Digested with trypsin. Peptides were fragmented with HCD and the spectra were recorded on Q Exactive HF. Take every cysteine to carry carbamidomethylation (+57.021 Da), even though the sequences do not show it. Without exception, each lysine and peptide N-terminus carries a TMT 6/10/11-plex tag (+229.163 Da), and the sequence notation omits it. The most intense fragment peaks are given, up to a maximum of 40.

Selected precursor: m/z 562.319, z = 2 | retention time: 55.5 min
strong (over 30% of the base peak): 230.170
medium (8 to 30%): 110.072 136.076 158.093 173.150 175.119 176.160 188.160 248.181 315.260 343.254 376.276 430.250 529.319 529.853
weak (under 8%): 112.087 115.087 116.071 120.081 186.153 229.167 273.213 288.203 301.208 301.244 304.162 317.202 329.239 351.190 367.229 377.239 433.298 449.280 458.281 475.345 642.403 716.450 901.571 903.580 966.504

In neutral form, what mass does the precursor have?
1122.623 Da, obtained as 2 × (m/z − 1.00728).

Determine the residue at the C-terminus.
Arginine, i.e. R.

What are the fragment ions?
y1+ 175.119, b1+ 301.208, b2+ 430.250, b3+ 529.319, b4+ 642.403, y1-NH3+ 158.093, a1+ 273.213, imm(R-NH3) 112.087, imm(Y) 136.076, cleaved tag 230.170

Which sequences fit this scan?
AEVLYGSR (0.99)

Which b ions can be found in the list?
b1, b2, b3 and b4.

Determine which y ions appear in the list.
y1.

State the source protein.
EF-hand domain-containing protein (EHUX00137_LOCUS39825, A0A7S3WZR2), residues 62 to 69; it is shared, with other genes numbering 3.